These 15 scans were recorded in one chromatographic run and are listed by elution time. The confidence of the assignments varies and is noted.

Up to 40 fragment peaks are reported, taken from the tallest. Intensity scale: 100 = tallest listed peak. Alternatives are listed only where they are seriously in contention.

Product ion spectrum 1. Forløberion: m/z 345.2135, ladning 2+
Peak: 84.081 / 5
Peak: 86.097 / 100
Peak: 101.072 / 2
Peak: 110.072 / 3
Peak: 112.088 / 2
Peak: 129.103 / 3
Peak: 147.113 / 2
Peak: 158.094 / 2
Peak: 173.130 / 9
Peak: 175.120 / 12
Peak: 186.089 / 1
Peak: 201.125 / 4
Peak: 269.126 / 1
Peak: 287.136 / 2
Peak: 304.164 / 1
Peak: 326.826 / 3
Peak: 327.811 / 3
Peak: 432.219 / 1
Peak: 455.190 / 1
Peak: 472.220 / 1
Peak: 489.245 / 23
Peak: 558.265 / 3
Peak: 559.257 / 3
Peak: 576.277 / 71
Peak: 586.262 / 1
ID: none found

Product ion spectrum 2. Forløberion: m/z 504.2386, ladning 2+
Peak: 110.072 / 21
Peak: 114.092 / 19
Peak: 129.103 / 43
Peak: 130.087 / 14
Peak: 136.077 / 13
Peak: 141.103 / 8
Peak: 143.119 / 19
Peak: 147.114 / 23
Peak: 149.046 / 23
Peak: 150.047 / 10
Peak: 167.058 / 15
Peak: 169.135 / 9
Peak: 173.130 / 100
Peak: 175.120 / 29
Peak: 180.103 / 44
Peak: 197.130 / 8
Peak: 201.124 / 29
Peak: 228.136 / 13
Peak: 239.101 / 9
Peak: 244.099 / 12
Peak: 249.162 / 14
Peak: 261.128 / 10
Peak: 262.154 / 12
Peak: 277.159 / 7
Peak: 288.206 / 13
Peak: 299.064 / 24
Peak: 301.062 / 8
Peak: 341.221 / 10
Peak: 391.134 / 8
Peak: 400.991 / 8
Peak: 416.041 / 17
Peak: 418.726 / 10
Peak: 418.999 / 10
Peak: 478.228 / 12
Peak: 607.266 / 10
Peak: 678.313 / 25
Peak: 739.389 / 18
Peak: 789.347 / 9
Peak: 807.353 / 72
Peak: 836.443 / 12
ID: TVEAESESR
Confidence: 95%
Calculated mass: 1006.4567 Da; Residues whose order the peaks leave open: T1-V2, S6-E7
Interpreted peaks:
y1 175.120
y2 262.154
y4 478.228
y5 607.266
y6 678.313
y7 807.353
b2 201.124
y7-H2O 789.347
a2 173.130

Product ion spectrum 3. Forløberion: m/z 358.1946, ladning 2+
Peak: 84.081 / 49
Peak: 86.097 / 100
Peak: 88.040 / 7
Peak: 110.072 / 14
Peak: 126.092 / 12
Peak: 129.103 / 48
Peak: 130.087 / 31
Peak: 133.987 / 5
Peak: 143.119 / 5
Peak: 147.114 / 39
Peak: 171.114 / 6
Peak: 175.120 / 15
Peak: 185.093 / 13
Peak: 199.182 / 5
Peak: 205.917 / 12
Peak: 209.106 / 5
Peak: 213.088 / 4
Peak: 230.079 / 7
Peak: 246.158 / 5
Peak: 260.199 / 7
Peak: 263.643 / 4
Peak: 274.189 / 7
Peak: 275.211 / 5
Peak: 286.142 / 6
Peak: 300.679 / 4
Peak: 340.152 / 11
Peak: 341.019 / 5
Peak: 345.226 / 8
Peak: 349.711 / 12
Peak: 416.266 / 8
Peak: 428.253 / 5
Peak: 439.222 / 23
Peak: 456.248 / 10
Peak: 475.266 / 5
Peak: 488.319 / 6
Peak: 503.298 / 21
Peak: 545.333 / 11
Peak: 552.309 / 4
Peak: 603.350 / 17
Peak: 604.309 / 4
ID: DPSAVAR
Confidence: 90%
Calculated mass: 714.3661 Da; Protein: Glucose-6-phosphate isomerase (778462, Q2F5I6); Residues whose order the peaks leave open: none
Interpreted peaks:
y1 175.120
y2 246.158
y3 345.226
y4 416.266
y5 503.298
y6^2+ 300.679
b2 213.088
a1 88.040
a2 185.093

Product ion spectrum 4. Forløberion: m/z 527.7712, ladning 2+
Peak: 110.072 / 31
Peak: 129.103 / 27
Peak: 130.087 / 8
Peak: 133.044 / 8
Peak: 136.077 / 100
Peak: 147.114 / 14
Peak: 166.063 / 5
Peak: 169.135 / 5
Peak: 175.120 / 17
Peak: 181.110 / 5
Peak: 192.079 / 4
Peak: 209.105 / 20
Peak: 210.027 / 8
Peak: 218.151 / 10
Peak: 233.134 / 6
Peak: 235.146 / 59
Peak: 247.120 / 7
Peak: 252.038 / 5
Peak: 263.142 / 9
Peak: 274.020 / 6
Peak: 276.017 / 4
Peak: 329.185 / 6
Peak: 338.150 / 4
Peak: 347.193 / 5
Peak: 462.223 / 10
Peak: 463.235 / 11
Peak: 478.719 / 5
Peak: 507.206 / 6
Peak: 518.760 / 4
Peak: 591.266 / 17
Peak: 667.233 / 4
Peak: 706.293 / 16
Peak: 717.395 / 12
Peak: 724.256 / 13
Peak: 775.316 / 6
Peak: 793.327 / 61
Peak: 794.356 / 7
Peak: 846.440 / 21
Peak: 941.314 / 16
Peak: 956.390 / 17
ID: AHETAELQR
Confidence: 55%
Interpreted peaks:
y1 175.120
y6 717.395
y7 846.440
b2 209.105
b3 338.150
a2 181.110
precursor-H2O^2+ 518.760
imm(H) 110.072

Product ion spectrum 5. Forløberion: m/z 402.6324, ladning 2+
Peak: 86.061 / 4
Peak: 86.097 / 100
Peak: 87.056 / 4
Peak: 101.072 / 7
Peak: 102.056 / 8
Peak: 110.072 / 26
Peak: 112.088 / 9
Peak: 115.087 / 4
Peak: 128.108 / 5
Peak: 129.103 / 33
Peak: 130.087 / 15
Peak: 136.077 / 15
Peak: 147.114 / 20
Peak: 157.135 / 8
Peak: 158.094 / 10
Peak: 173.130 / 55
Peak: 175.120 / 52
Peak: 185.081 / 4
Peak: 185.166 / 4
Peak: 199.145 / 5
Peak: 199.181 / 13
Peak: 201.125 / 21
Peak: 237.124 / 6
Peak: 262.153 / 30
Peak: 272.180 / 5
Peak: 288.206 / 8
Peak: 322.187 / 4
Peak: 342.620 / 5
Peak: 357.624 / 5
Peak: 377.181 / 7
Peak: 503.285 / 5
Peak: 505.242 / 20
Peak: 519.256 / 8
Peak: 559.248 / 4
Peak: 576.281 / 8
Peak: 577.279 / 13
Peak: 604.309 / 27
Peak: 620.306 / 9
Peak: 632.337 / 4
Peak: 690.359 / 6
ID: unknown

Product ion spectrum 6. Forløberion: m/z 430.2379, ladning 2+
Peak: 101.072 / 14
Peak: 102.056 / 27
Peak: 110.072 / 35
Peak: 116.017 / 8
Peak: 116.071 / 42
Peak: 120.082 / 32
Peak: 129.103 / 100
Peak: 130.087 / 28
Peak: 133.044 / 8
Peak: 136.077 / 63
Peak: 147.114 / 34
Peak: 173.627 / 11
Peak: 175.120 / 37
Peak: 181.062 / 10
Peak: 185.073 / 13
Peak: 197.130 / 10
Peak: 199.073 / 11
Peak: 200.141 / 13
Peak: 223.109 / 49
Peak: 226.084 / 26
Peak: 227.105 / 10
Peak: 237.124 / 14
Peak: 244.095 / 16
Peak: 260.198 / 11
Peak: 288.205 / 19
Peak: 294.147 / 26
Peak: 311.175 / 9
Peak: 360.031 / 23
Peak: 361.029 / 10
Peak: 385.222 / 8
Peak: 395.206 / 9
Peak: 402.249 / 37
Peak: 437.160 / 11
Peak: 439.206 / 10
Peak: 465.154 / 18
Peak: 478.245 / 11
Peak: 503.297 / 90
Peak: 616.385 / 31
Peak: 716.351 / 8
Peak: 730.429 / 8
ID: ENITNLR
Confidence: 98%
Calculated mass: 858.4559 Da; Residues whose order the peaks leave open: none
Interpreted peaks:
y1 175.120
y2 288.205
y3 402.249
y4 503.297
y5 616.385
y6 730.429
b2 244.095
y3-NH3 385.222
b2-H2O 226.084
a1 102.056

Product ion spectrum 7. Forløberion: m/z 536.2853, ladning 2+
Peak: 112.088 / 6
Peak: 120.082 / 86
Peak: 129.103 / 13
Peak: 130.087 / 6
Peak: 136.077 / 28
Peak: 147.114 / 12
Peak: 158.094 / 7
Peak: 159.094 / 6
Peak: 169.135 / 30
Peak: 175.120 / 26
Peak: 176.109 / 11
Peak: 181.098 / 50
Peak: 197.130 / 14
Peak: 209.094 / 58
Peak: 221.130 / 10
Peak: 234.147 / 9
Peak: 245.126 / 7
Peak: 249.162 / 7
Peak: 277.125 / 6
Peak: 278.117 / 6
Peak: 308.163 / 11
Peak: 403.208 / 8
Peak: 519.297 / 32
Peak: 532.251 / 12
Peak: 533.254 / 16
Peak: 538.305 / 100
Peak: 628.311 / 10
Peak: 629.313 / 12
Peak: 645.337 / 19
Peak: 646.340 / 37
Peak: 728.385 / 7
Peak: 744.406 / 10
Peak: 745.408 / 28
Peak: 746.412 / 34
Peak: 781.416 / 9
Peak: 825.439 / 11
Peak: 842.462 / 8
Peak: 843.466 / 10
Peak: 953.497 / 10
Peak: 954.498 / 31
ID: no peptide assigned

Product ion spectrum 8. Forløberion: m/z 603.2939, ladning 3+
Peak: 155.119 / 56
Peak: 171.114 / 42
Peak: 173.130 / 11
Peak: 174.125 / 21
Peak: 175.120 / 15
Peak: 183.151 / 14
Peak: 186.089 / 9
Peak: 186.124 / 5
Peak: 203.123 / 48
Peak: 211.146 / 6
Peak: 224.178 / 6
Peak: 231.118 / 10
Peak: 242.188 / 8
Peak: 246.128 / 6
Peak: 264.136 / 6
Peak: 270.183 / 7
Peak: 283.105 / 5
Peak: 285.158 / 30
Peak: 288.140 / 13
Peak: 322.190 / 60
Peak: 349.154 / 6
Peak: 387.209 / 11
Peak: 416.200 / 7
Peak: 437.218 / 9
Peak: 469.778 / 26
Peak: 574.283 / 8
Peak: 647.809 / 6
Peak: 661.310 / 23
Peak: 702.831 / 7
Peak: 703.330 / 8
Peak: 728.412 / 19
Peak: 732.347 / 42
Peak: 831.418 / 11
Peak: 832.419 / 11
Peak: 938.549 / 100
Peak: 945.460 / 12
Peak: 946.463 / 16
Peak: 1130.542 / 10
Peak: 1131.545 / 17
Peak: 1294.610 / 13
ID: unidentified

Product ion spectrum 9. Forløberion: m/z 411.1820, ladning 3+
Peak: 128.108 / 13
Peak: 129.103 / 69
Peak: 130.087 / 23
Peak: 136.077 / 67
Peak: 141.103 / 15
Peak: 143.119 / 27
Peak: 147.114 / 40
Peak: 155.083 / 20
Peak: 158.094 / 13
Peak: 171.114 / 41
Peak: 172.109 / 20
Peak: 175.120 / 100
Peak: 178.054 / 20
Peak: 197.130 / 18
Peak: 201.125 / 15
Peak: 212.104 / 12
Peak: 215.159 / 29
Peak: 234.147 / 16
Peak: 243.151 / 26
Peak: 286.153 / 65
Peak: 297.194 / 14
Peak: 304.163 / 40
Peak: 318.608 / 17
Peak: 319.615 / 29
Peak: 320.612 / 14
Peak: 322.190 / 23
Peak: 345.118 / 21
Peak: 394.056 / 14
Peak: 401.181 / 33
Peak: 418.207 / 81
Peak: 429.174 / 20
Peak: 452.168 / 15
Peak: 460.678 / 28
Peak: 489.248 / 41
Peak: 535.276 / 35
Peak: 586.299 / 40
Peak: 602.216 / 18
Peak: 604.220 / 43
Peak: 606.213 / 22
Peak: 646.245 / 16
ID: no confident match

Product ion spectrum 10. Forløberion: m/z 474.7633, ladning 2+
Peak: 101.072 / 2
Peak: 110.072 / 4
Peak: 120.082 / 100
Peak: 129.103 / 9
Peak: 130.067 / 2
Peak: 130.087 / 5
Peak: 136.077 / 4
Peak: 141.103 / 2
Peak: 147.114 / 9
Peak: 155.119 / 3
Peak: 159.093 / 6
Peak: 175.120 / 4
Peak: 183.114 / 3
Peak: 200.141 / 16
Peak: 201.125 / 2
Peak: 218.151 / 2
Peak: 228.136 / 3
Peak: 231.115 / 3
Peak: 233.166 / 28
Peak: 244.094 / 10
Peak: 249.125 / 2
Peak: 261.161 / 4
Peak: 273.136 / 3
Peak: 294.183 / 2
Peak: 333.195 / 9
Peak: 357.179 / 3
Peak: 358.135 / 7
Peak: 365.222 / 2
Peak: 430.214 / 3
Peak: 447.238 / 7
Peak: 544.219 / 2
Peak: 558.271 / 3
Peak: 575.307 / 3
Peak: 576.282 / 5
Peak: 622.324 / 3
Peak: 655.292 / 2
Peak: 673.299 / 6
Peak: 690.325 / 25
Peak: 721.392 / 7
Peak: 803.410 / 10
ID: NIVEQAFK
Confidence: 80%
Interpreted peaks:
y1 147.114
y2 294.183
y3 365.222
y5 622.324
y6 721.392
b2 228.136
y1-H2O 129.103
y1-NH3 130.087
a2 200.141
internal VEQ 357.179
imm(Q) 101.072
imm(F) 120.082
Another precursor seems to contribute: FLNENWK [z=2] - b2 261.161, y2 333.195, y3 447.238, y4 576.282, y5 690.325, y6 803.410

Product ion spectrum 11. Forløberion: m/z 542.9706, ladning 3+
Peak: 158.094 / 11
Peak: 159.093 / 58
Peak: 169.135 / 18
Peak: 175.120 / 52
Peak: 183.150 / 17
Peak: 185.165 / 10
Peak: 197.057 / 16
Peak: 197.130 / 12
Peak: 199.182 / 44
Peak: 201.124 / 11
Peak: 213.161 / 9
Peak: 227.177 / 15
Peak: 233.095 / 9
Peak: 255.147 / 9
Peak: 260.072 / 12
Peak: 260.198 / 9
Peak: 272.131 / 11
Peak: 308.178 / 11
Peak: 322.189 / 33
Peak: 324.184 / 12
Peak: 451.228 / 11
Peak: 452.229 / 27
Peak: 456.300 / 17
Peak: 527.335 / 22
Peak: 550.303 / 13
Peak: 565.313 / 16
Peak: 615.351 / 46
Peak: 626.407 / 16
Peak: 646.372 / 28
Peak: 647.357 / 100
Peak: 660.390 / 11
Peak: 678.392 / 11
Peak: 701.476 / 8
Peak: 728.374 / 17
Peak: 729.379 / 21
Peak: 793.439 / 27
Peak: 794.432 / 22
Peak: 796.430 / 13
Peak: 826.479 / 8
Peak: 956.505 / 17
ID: KLLDVEQWPETLR
Confidence: 40%
Interpreted peaks:
y1 175.120
y5 615.351
y5^2+ 308.178
b7 826.479
y1-NH3 158.094
b3-H2O^2+ 169.135
imm(W) 159.093

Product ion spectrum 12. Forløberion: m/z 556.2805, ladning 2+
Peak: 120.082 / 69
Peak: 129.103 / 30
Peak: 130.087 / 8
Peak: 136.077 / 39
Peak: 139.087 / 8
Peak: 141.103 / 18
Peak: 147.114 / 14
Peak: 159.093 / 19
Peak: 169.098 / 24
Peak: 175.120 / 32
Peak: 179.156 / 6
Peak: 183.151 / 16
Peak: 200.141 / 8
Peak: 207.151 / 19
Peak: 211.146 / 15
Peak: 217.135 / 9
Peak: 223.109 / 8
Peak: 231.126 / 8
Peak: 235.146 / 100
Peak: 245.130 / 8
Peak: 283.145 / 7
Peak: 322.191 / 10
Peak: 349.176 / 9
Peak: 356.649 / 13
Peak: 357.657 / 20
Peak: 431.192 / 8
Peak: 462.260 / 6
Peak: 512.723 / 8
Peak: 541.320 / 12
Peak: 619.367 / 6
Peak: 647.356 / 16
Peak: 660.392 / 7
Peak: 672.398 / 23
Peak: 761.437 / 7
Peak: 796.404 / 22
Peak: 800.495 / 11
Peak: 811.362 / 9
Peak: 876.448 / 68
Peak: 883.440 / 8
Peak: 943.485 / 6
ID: no peptide assigned

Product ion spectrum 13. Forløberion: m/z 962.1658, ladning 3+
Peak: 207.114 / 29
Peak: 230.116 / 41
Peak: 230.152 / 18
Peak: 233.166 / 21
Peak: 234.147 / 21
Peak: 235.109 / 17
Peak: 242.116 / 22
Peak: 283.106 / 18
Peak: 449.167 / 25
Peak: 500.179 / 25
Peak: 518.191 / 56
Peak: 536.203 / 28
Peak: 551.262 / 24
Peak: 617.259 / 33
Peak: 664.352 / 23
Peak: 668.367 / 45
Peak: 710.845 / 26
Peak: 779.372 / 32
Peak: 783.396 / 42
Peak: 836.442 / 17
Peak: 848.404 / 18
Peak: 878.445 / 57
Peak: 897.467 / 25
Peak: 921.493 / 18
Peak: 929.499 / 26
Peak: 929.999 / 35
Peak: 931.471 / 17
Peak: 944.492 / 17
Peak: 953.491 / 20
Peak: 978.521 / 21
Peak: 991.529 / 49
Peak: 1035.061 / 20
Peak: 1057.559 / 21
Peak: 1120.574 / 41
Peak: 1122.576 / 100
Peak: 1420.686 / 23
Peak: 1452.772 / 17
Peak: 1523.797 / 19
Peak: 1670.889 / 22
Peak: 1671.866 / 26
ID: not identified

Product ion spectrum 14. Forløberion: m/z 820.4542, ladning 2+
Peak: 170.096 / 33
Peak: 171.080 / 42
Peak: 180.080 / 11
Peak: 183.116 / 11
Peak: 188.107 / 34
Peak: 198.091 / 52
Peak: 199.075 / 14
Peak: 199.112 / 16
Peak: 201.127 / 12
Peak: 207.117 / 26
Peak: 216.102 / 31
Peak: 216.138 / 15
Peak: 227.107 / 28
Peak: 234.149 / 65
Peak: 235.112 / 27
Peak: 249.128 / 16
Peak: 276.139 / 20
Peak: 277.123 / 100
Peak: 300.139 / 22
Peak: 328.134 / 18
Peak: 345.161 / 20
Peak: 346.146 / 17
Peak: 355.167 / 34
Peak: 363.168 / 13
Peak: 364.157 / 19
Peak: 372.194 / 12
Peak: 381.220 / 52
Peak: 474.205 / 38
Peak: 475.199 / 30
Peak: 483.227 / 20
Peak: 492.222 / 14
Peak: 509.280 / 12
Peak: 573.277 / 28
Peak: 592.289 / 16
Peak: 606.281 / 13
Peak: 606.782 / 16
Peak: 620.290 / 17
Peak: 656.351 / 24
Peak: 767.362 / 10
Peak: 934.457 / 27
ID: unassigned

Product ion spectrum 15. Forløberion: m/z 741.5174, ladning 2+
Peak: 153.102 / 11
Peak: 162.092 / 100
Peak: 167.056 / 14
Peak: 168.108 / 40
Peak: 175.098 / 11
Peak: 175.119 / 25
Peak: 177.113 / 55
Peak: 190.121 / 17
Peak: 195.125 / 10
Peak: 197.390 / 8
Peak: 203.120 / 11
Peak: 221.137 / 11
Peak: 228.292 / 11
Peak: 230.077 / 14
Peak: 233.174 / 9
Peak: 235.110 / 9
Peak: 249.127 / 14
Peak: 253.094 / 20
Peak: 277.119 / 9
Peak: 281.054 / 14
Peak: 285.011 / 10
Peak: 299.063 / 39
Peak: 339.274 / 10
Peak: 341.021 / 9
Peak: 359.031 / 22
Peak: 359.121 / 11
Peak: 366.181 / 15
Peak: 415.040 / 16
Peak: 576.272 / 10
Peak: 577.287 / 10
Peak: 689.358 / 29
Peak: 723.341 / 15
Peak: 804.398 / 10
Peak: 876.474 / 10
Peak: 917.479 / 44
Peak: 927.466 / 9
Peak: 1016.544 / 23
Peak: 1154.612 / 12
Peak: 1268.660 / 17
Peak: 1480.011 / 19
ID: unassigned

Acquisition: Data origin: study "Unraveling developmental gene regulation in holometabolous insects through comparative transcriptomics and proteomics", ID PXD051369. Species of origin: Bombyx mori. Developmental time course of the silkworm Bombyx mori covering egg, larval, pupal and adult stages, profiled by paired proteomics and 3' RNA-seq from the same whole-animal samples. Five pooled replicates per timepoint were measured by label-free single-shot proteomics to characterise stage-specific protein dynamics and compare them with transcripts and with Drosophila melanogaster. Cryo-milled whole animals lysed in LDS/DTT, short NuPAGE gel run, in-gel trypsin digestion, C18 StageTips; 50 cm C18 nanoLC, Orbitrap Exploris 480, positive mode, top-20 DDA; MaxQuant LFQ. Conditions of this sample: material: whole animal; time: egg, freshly laid (white); stage: egg. enzyme=trypsin. For these measurements the instrument was Orbitrap Exploris 480 and fragmentation was done by HCD.